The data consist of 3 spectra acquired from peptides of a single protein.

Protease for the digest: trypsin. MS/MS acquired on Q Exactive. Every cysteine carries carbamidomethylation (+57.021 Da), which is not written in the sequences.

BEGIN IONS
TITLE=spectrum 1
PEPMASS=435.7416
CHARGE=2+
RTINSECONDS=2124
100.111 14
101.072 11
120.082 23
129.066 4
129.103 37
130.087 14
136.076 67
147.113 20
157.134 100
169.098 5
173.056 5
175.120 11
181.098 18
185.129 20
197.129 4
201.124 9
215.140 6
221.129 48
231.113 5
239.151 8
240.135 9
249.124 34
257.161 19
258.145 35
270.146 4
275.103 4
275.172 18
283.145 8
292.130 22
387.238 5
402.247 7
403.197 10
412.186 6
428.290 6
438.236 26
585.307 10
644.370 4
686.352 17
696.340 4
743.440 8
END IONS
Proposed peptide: ALTFYQK (confidence 0.99)
Fragment assignments: 157.134 a(2) | 136.076 immonium Y | 221.129 int. TF-28 | 129.103 y(1)-18 | 258.145 y(2)-17 | 249.124 int. TF | 438.236 y(3) | 120.082 immonium F | 292.130 int. YQ | 185.129 b(2) | 147.113 y(1) | 257.161 y(2)-18 | 275.172 y(2) | 686.352 y(5) | 130.087 y(1)-17 | 101.072 immonium Q | 585.307 y(4) | 215.140 int. LT | 412.186 int. TFY | 231.113 int. TF-18 | 197.129 int. LT-18

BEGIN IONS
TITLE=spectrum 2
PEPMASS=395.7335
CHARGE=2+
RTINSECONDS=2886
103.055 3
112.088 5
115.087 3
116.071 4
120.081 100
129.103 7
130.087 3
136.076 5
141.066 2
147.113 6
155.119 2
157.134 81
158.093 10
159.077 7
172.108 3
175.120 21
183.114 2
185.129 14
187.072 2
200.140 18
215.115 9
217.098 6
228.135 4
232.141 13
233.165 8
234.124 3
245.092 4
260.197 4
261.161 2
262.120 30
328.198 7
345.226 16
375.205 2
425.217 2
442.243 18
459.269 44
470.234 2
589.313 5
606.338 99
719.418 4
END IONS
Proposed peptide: ALFNIGR (confidence 0.99)
Fragment assignments: 120.081 immonium F | 606.338 y(5) | 157.134 a(2) | 459.269 y(4) | 262.120 int. FN | 175.120 y(1) | 442.243 y(4)-17 | 200.140 int. NI-28 | 345.226 y(3) | 185.129 b(2) | 232.141 y(2) | 158.093 y(1)-17 | 215.115 y(2)-17 | 233.165 int. LF-28 | 328.198 y(3)-17 | 112.088 immonium R-17 | 589.313 y(5)-17 | 719.418 y(6) | 228.135 int. NI | 234.124 int. FN-28 | 375.205 int. LFN | 261.161 int. LF

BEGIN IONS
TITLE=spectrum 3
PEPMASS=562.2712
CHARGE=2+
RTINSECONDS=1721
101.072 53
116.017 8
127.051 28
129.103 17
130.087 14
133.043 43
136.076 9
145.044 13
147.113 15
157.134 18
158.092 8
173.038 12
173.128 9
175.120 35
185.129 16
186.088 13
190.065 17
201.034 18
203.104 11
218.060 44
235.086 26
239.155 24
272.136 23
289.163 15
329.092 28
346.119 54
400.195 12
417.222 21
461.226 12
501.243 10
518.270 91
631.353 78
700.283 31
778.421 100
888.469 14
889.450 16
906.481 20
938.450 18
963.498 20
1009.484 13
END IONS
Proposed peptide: CGQFLTQNR (confidence 0.99)
Fragment assignments: 778.421 y(6) | 518.270 y(4) | 631.353 y(5) | 346.119 b(3) | 101.072 immonium Q | 218.060 b(2) | 133.043 a(1) | 175.120 y(1) | 329.092 b(3)-17 | 272.136 y(2)-17 | 417.222 y(3) | 963.498 y(8) | 906.481 y(7) | 190.065 a(2) | 889.450 y(7)-17 | 289.163 y(2) | 888.469 y(7)-18 | 186.088 int. GQ | 400.195 y(3)-17 | 501.243 y(4)-17 | 158.092 y(1)-17

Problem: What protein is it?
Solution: Tetratricopeptide repeat-like domain-containing protein (HMPREF9195_00139, A0AA87NU22, Treponema medium).

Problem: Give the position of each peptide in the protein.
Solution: CGQFLTQNR (15-23), ALTFYQK (120-126), ALFNIGR (176-182).

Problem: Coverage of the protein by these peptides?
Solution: Coverage = 23/223 residues = 10%.